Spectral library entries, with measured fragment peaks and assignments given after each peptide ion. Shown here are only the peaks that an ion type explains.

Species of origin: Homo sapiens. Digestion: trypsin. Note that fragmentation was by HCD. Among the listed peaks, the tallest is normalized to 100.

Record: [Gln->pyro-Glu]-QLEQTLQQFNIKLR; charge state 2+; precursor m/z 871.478
1046.608 (100%) (y8+)
565.260 (70%) (b5-H2O+)
918.553 (58%) (y7+)
583.270 (48%) (b5+)
416.295 (46%) (y3+)
790.489 (43%) (y6+)
1159.685 (33%) (y9+)
862.972 (28%) (parent-NH3++)
678.340 (27%) (b6-H2O+)
1260.729 (25%) (y10+)
288.201 (25%) (y2+)
175.118 (22%) (y1+)
643.423 (22%) (y5+)
630.877 (20%) (y10++)
354.166 (18%) (b3+)
529.382 (14%) (y4+)
482.221 (14%) (b4+)
862.471 (14%) (parent-H2O++)
694.903 (13%) (y11++)
1029.585 (12%) (y8-NH3+)
952.474 (12%) (b8+)
240.098 (11%) (EQ-H2O internal)
759.426 (11%) (y12++)
225.122 (11%) (b2+)
371.190 (10%) (LEQ internal)
1326.670 (10%) (b11+)
197.127 (9%) (a2+)
212.103 (9%) (QT-H2O internal)
580.351 (6%) (y9++)
686.392 (6%) (y11-NH3++)
1099.526 (5%) (b9+)
270.193 (5%) (y2-H2O+)
626.398 (5%) (y5-NH3+)
901.513 (5%) (y7-NH3+)
258.107 (4%) (EQ internal)
696.361 (4%) (b6+)
454.229 (4%) (a4+)
750.916 (4%) (y12-NH3++)
230.112 (4%) (QT internal)
685.898 (4%) (y11-H2O++)
523.809 (3%) (y8++)
120.080 (3%) (immonium F)
242.148 (3%) (LQ internal)
215.138 (2%) (TL internal)
Assignment confidence: 99%